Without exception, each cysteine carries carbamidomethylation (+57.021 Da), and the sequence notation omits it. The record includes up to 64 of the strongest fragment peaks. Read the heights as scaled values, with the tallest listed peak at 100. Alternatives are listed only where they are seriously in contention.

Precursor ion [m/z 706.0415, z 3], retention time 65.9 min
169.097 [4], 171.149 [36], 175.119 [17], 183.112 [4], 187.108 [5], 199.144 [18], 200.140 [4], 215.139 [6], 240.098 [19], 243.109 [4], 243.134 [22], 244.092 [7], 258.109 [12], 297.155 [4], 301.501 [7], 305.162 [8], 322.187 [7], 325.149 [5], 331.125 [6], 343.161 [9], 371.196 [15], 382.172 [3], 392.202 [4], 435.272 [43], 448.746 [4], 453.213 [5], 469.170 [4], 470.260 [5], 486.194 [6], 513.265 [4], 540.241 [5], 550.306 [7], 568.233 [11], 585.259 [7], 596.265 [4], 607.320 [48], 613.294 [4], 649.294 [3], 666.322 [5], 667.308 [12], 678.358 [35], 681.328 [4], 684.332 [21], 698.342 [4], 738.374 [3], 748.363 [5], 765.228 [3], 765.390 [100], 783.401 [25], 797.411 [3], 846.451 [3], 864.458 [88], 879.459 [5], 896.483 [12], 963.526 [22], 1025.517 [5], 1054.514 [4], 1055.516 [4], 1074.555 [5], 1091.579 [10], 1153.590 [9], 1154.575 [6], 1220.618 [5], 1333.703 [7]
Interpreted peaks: y1 (175.119), y2 (322.187), y3 (435.272), y5 (607.320), y6 (678.358), y7 (765.390), y8 (864.458), y9 (963.526), y10 (1091.579), y11 (1220.618), y12 (1333.703), b2 (199.144), b4 (371.196), b7 (613.294), b8 (684.332), b9 (783.401), b10 (896.483), b12 (1153.590), y2-17 (305.162), y7-17 (748.363), y8-18 (846.451), y10-17 (1074.555), b7-17 (596.265), b8-18 (666.322), b8-17 (667.308), b10-17 (879.459), a2 (171.149), int(VS-18) (169.097), int(VS) (187.108), int(LE-28) (215.139), int(EQ-18) (240.098), int(AGN) (243.109), int(LE) (243.134), int(DGA) (244.092), int(EQ) (258.109), int(SAGD) (331.125), int(VDGA) (343.161), int(VLEQ) (470.260)
Putative IDs:
- VVDGAGNAVLEQVVSAGDIFR - 0.99
Formula: C92H150N26O31 | Monoisotopic mass: 2115.0960 Da | Precursor mass error: +3.1 ppm | Cleavages seen: 15 of 20 | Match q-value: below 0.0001 | Order not shown by the fragments: D3-G4, A5-N7, G17-D18

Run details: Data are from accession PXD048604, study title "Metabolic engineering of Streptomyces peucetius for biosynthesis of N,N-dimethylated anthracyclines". Organism: Streptomyces peucetius subsp. caesius. The digesting enzyme was trypsin. Spectra from Q Exactive HF, fragmentation method HCD.